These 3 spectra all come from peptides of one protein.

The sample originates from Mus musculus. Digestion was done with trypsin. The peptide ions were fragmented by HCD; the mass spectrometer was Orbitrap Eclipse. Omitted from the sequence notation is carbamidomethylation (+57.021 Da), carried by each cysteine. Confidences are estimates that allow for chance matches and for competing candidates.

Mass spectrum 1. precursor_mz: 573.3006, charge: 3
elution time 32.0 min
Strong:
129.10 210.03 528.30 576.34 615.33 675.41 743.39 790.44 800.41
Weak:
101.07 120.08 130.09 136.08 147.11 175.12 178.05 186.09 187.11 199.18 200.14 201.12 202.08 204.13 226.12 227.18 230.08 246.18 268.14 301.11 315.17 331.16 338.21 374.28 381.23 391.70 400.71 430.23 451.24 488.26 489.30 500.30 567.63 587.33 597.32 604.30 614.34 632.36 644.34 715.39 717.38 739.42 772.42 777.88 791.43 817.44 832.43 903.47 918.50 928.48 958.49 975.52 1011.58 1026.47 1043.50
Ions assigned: imm(Q) = 101.07; imm(F) = 120.08; y1-H2O = 129.10; y1-NH3 = 130.09; y1 = 147.11; internal-VS = 187.11; y2 = 246.18; b2 = 268.14; internal-GQD = 301.11; y6²⁺ = 338.21; y3 = 374.28; b3 = 381.23; b7-H2O²⁺ = 391.70; b7²⁺ = 400.71; internal-VSDK = 430.23; y8-NH3²⁺ = 451.24; y9²⁺ = 488.26; y4 = 489.30; a4 = 500.30; b4 = 528.30; prec-NH3³⁺ = 567.63; y5 = 576.34; a5 = 587.33; b5-H2O = 597.32; b5 = 615.33; y6 = 675.41; a6 = 715.39; y13-NH3²⁺ = 717.38; b6 = 743.39; y7-H2O = 772.42; b14-NH3²⁺ = 777.88; y7 = 790.44; b7 = 800.41; y8 = 918.50; b8 = 928.48; y9-NH3 = 958.49; y9 = 975.52; b9-NH3 = 1026.47; b9 = 1043.50
Call: (pyro)-QRLFSQGQDVSDKVK
Est. probability: 0.99

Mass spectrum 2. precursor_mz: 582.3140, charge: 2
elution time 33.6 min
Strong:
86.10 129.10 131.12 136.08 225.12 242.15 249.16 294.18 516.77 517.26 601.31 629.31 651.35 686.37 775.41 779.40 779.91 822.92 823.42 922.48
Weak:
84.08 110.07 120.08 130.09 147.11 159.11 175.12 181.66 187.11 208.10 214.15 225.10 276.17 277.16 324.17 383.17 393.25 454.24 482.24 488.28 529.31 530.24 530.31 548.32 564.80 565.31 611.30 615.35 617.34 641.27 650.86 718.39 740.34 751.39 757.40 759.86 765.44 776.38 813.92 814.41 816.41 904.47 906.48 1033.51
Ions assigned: imm(K-NH3) = 84.08; imm(L/I) = 86.10; imm(H) = 110.07; imm(F) = 120.08; y1-H2O = 129.10; y1-NH3 = 130.09; y1 = 147.11; a2 = 214.15; internal-SH = 225.10; b2-NH3 = 225.12; b2 = 242.15; y2-H2O = 276.17; y2-NH3 = 277.16; y2 = 294.18; internal-SHV = 324.17; internal-GTSH = 383.17; y3 = 393.25; y9-H2O²⁺ = 516.77; y9-NH3²⁺ = 517.26; y4 = 530.31; y5 = 617.34; y6 = 718.39; y7-H2O = 757.40; y7 = 775.41; y8-H2O = 904.47; y8 = 922.48; y9-NH3 = 1033.51
Call: LQFGTSHVFK
Est. probability: 0.99

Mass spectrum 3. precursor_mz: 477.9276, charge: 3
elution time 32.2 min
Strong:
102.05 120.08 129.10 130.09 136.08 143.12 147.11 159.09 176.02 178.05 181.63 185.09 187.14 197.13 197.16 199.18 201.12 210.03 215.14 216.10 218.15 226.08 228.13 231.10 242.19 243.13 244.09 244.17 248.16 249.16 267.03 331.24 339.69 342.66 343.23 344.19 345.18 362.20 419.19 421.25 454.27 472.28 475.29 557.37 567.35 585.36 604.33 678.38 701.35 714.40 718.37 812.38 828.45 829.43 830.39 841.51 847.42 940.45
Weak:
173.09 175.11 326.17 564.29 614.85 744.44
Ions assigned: imm(E) = 102.05; y1-H2O = 129.10; y1-NH3 = 130.09; y1 = 147.11; y3-NH3²⁺ = 173.09; internal-LT-CO = 187.14; internal-LT-H2O = 197.13; internal-LT = 215.14; internal-NT = 216.10; internal-EN-H2O = 226.08; internal-LN = 228.13; internal-TE = 231.10; b2 = 242.19; internal-EL = 243.13; internal-EN = 244.09; y2 = 248.16; b3 = 343.23; y3-NH3 = 345.18; y3 = 362.20; b4-H2O = 454.27; b4 = 472.28; y4 = 475.29; a5 = 557.37; b5-H2O = 567.35; b5 = 585.36; y5 = 604.33; y6-NH3 = 701.35; b6 = 714.40; y6 = 718.37; b7 = 828.45; y7-NH3 = 830.39; y7 = 847.42
Call: KLTELENELNTK
Est. probability: 0.99

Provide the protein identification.
Afadin (Afdn, Q9QZQ1).